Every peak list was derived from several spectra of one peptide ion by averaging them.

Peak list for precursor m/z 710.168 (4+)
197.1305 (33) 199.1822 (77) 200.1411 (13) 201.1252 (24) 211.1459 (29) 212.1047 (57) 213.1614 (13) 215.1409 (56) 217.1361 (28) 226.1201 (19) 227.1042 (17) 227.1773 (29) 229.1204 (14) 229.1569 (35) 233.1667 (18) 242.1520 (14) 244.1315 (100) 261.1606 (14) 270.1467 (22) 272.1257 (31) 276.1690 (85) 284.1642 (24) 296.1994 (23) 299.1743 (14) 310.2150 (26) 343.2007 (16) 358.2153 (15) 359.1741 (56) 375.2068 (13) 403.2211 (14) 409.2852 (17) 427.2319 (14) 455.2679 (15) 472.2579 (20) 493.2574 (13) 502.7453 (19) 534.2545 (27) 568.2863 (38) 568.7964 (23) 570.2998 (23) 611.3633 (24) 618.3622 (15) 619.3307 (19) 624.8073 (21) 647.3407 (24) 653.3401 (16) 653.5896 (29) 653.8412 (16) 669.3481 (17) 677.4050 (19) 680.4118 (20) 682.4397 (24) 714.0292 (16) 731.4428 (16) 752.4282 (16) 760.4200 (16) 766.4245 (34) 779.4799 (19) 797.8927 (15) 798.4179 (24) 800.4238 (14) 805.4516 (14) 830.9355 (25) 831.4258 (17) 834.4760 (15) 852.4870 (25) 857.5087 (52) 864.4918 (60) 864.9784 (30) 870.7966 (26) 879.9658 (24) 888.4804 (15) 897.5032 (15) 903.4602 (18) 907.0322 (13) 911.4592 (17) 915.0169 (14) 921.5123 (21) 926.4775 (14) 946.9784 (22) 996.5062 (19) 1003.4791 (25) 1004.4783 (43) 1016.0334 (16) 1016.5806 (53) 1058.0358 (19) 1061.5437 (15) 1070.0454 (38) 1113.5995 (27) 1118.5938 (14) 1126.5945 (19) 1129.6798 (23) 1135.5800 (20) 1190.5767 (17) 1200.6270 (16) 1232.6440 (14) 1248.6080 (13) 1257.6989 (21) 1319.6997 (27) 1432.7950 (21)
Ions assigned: y2 276.1690, y5 618.3622, y6 731.4428, y9 1016.5806, y10 1129.6798, y11 1257.6989, y13++ 752.4282, y15++ 857.5087, y16++ 907.0322, b3 270.1467, b9 798.4179, b10 897.5032, b13++ 611.3633, y4-H2O 472.2579, a3 242.1520
Putative IDs:
1. PATLSTGAVVKVPLFVQIGEVIKVDTR (firm)
Monoisotopic mass: 2836.6426 Da | From protein: Elongation factor P (efp, P0A6N4) | Organism: Escherichia coli | Order not fixed by the main ion series: P1-T3, L4-V9, F15-V16, G19-V21, K23-D25, T26-R27

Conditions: The analysed material came from Escherichia coli. Fragmentation type: HCD.